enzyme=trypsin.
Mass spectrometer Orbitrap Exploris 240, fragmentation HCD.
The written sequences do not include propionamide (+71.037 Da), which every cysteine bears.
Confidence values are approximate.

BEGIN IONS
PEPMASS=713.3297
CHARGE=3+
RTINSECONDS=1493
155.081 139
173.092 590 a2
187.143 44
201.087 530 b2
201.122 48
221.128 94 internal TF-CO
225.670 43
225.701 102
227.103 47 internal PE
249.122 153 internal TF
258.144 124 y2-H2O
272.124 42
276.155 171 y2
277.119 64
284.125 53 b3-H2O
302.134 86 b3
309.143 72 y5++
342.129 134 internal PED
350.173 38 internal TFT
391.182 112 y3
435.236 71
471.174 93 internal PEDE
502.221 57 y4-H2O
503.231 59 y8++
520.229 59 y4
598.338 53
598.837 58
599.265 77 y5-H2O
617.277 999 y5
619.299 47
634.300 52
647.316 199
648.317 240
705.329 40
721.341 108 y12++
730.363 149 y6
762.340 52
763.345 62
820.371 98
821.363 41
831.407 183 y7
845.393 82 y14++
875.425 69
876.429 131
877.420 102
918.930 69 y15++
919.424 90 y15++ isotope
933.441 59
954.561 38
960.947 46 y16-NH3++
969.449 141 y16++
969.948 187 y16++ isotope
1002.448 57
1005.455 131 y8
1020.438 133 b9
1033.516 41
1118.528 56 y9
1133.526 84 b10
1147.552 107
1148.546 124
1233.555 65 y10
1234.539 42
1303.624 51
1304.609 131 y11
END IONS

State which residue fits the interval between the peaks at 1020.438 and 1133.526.
The residue matching the gap of 113.088 is leucine or isoleucine (L/I), residue mass 113.084.

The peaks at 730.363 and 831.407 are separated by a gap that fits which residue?
The spacing of 101.044 matches threonine (T), whose residue mass is 101.048.

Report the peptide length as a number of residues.
18 residues long.

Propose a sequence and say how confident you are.
AETFTFHADICTLPEDEK (very strong, 99%)
Looks chimeric with: FEDGVLDPDYPR, 2+, precursor 711.83. Ions: b2 277.119, y3 435.236, y5 647.316, y6 762.340, y7 875.425